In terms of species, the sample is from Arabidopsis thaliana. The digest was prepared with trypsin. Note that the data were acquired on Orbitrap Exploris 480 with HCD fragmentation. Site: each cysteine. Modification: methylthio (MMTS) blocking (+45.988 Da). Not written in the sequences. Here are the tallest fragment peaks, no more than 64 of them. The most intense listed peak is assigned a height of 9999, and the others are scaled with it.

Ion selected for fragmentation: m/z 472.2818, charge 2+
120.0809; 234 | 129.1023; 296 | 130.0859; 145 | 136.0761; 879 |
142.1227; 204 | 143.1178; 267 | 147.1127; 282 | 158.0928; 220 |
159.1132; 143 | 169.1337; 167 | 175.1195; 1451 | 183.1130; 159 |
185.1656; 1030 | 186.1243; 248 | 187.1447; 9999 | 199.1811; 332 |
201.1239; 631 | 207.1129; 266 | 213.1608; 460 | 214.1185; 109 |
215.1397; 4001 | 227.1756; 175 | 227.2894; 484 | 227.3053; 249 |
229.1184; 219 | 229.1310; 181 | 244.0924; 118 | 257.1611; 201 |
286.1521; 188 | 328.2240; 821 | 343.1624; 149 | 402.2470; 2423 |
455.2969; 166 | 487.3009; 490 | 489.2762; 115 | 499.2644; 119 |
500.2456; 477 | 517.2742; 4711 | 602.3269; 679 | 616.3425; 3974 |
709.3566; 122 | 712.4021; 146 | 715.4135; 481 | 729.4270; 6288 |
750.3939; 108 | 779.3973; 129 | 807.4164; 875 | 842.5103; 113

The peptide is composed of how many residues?
Residues: 9.

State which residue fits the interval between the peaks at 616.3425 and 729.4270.
Delta = 113.0845; match: leucine or isoleucine (L/I) (residue mass 113.0841).

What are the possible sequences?
TILVN(+0.98)GAVR
Confidence: very high
Next best: -

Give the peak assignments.
- a(2), 187.1447
- y(7), 729.4270
- y(5), 517.2742
- b(2), 215.1397
- y(6), 616.3425
- y(4), 402.2470
- y(1), 175.1195
- LV-CO internal, 185.1656
- b(3), 328.2240
- y(5)-NH3, 500.2456
- LV internal, 213.1608
- IL-CO internal, 199.1811
- y(1)-NH3, 158.0928
- y(2)-NH3, 257.1611
- IL internal, 227.1756
- VN(+0.98)GA internal, 343.1624
- y(7)-NH3, 712.4021
- N(+0.98)GA internal, 244.0924
- y(8), 842.5103

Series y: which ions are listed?
y1, y4, y5, y6, y7 and y8.